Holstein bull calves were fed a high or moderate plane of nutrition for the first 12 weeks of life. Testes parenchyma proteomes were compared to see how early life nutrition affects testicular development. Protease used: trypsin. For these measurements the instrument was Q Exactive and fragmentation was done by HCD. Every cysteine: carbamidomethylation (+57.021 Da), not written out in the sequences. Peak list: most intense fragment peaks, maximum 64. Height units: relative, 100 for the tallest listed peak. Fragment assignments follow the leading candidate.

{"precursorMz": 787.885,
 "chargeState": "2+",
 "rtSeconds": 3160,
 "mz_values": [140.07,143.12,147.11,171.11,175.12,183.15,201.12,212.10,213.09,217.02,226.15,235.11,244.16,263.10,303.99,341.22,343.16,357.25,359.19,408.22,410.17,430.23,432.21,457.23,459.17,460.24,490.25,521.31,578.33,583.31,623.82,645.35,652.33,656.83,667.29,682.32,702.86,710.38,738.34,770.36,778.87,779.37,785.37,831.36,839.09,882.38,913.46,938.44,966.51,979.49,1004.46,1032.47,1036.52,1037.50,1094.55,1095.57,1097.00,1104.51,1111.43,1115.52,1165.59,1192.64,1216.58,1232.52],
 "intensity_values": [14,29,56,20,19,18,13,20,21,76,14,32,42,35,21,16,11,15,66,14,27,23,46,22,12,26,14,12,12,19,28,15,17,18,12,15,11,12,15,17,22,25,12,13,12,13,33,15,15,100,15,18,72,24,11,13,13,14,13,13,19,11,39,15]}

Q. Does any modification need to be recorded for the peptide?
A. No reportable modification.

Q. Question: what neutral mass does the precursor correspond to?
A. Applying (m/z − 1.00728) × 2 yields 1573.755 Da.

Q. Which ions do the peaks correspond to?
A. 147.11 is y1, 235.11 is a2, 263.10 is b2, 359.19 is y3, 410.17 is b3, 460.24 is y4, 583.31 is y10++, 656.83 is y11++, 710.38 is y6, 778.87 is p-H2O++, 779.37 is p-NH3++, 966.51 is y8, 1094.55 is y9, 1115.52 is b9, 1165.59 is y10, 1216.58 is b10

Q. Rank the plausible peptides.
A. DFFAQQQHLTPDK (prob. 99%)